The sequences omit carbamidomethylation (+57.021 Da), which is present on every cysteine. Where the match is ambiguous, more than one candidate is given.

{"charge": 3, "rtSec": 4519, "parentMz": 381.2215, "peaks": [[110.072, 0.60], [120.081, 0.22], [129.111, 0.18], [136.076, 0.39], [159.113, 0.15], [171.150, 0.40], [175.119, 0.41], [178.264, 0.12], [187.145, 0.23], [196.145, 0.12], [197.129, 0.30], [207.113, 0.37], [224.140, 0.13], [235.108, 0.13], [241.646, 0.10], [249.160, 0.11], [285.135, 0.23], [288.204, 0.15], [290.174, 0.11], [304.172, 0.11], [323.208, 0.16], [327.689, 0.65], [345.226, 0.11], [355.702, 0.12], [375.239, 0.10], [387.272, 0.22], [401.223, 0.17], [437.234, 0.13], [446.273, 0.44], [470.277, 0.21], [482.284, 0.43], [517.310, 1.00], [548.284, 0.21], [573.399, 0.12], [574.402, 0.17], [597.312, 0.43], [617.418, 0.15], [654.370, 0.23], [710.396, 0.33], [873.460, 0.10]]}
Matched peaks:
| m/z | ion |
|---|---|
| 175.119 | y1 +R |
| 288.204 | y2 +L |
| 375.239 | y3 +S |
| 446.273 | y4 +A |
| 517.310 | y5 +A |
| 654.370 | y6 +H |
| 327.689 | y6^2 |
| 401.223 | y7^2 +F |
| 224.140 | b2-H2O |
| 323.208 | b3-H2O |
| 470.277 | b4-H2O |
| 304.172 | b5-H2O^2 |
| 285.135 | internal FH |
| 110.072 | imm. H |
| 120.081 | imm. F |
Peptide: QLVFHAASLR 99%
Modifications: none; Chemical formula: C52H84N16O13; Mass error: +2.0 ppm; Backbone bonds with an ion: 7 of 9; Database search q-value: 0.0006; Order not fixed by the main ion series: Q1-V3
Probably co-isolated: VVAYIDHLGR (3+), giving y3 345.226, y4 482.284, y5 597.312, y6 710.396, y7 873.460

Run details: Origin (species): Rhizobium etli CFN 42. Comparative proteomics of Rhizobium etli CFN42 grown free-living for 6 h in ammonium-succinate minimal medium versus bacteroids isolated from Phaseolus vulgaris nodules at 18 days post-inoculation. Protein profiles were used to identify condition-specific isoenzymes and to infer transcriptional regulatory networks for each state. Sample conditions: strain: CFN42; material: free-living cells; setting: free-living culture; time: 6 h growth; medium: minimal medium with ammonium chloride and succinate. Digestion protease: trypsin. The spectra come from LTQ, and fragmentation was by HCD.